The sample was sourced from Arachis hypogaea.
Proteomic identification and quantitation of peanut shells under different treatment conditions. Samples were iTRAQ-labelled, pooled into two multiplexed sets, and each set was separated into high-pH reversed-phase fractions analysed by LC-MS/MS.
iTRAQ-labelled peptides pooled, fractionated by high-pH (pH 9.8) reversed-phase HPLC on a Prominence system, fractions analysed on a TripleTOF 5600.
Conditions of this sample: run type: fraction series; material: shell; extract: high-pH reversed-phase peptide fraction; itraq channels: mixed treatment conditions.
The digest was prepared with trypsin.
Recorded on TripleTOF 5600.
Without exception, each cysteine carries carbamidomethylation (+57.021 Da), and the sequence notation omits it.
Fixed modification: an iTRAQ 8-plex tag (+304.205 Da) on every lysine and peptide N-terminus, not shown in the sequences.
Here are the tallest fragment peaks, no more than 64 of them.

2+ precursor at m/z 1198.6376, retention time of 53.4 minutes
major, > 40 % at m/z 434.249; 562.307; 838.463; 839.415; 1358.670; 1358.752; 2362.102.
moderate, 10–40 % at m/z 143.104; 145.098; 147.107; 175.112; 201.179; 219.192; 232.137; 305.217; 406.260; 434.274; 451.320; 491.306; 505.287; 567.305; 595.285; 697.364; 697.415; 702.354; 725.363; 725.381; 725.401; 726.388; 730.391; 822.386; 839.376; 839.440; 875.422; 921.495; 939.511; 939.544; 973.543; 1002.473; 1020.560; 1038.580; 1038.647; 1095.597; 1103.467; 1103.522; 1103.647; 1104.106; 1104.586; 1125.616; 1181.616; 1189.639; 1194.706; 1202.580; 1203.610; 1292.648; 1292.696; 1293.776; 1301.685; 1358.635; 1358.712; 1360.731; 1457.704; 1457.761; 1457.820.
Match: EAGYLTVGVVTYPFSFEGR [confident]
Modified residues: only the fixed ones
Mass error: +10.0 ppm
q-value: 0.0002
Protein match: Uncharacterized protein (Ahy_A01g004675, A0A445EWS6)
Location: 174-192
Measured neutral mass: 2395.261 Da
Order not fixed by the main ion series: P13-F14, S15-E17, G18-R19
Peak identities:
232.14  y_2+
406.26  a_1+
434.25  b_1+
505.29  b_2+
562.31  b_3+
595.29  y_5+
725.38  b_4+
822.39  y_7-NH3+
838.46  b_5+
839.42  y_7+
921.50  b_6-H2O+
939.51  b_6+
1002.47  y_8+
1020.56  b_7-H2O+
1038.58  b_7+
1095.60  b_8+
1103.52  y_9+
1189.64  p-H2O++
1202.58  y_10+
1358.67  y_12+
1457.76  y_13+